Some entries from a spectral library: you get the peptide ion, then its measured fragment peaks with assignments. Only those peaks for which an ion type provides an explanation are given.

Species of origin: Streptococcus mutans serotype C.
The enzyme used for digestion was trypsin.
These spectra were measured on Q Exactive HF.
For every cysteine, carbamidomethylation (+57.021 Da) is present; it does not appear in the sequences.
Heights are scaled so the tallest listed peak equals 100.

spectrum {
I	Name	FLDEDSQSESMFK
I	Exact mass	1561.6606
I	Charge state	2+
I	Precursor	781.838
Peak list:
120.0809 [100] "imm. F"
129.1023 [4] "y1-H2O+"
147.1125 [4] "y1+"
217.0814 [4] "internal SE"
229.1179 [5] "internal LD"
233.1647 [69] "a2+"
245.0773 [5] "internal DE"
261.1583 [15] "b2+"
276.1670 [29] "y2-H2O+"
294.1794 [12] "y2+"
376.1877 [6] "b3+"
512.2548 [18] "y4+"
728.3231 [17] "y6+"
856.3842 [5] "y7+"
943.4079 [11] "y8+"
1058.4388 [15] "y9+"
1187.4792 [11] "y10+"
1302.5177 [44] "y11+"
}
Certainty: secure, 99%

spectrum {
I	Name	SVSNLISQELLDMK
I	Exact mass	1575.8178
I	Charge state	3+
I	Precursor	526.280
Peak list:
129.1023 [48] "y1-H2O+"
130.0862 [16] "y1-NH3+"
147.1125 [38] "y1+"
159.1125 [100] "a2+"
187.1076 [33] "b2+"
201.1233 [20] "internal IS"
202.0813 [57] "internal SN"
216.0988 [16] "internal SQ"
278.1528 [64] "y2+"
315.1667 [36] "internal SNL"
342.2021 [13] "internal LLD"
345.1411 [12] "internal SQE"
370.1746 [15] "b4-H2O+"
388.1854 [10] "b4+"
393.1790 [32] "y3+"
501.2668 [38] "b5+"
506.2635 [16] "y4+"
619.3476 [37] "y5+"
748.3901 [18] "y6+"
963.4792 [39] "y8+"
}
Certainty: secure, 99%